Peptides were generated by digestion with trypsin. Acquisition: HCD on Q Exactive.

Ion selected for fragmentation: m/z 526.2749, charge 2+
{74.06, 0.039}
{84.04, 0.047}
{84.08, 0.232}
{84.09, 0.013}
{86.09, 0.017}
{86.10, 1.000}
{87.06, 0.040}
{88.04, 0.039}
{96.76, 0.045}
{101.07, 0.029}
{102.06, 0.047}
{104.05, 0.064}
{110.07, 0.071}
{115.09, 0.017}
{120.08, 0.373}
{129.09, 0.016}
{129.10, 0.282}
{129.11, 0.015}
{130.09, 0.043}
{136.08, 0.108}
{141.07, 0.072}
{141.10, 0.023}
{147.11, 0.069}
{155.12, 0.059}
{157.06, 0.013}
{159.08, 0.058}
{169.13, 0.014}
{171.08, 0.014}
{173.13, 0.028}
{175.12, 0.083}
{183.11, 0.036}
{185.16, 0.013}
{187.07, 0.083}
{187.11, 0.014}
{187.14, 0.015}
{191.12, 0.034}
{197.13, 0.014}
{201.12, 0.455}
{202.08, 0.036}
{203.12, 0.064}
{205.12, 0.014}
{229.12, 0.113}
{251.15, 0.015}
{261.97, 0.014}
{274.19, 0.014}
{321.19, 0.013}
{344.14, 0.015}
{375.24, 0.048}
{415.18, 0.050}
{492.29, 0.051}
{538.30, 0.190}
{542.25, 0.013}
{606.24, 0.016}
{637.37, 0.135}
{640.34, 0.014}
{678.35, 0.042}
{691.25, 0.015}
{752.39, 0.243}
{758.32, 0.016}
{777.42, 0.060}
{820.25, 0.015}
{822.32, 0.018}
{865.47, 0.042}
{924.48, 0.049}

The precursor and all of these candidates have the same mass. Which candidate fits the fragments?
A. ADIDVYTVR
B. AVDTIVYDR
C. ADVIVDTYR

A (ADIDVYTVR). Number of matched b and y ions: 9 for A, 1 for B and 3 for C.

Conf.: 0.99
Labelled peaks:
m/z 86.10: imm. L/I
m/z 201.12: TV internal
m/z 752.39: y6
m/z 538.30: y4
m/z 637.37: y5
m/z 229.12: DI internal
m/z 136.08: imm. Y
m/z 187.07: b2
m/z 175.12: y1
m/z 159.08: a2
m/z 415.18: b4
m/z 375.24: y3
m/z 865.47: y7
m/z 74.06: imm. T
m/z 88.04: imm. D
m/z 183.11: TV-H2O internal
m/z 173.13: TV-CO internal
m/z 344.14: DID internal
m/z 129.11: imm. R
m/z 274.19: y2